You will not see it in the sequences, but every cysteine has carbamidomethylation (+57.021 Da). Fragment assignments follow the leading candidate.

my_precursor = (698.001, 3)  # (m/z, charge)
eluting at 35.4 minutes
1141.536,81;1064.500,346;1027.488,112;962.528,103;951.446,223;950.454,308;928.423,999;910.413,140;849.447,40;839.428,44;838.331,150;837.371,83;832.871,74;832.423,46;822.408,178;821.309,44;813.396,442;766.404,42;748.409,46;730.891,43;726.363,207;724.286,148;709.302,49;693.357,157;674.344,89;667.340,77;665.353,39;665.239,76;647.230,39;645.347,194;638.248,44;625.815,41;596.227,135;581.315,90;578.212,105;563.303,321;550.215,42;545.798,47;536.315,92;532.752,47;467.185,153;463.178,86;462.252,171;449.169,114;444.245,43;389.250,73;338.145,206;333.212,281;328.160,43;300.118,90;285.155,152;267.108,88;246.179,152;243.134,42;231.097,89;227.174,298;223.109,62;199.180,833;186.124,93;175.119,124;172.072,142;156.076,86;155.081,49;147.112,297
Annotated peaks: 147.112 = y1 +K, 246.179 = y2 +V, 333.212 = y3 +S, 462.252 = y4 +E, 563.303 = y5 +T, 726.363 = y6 +Y, 813.396 = y7 +S, 928.423 = y8 +D, 1027.488 = y9 +V, 1141.536 = y10 +N, 832.871 = y14^2+, 227.174 = b2 +LL, 693.357 = b6, 950.454 = b8 +EQ, 1064.500 = b9 +N, 532.752 = b9^2+, 444.245 = y4-18, 910.413 = y8-18, 199.180 = a2, 231.097 = int TE, 243.134 = int LE, 267.108 = int HE, 338.145 = int EAH, 467.185 = int EAHE
Candidate: LLEAHEEQNVDSYTESVK as its M+1 isotope, 0.90
Modifications: none
Monoisotopic mass: 2089.9804 Da
Intensity explained: 63%
Bond coverage: 13 of 17
Protein: Alpha-soluble NSF attachment protein (NAPA, P54920)
Location: 247-264
Species: Homo sapiens
Precursor neutral mass: 2090.981 Da (M+1 peak)

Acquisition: Sample organism: Homo sapiens. Recorded for this sample: clinical group: rheumatoid arthritis; material: CD56+ NK cells; treatment: tocilizumab; time: 4 months; method: LC-MS/MS Q Exactive. The sample was digested using trypsin. The data were collected using HCD fragmentation.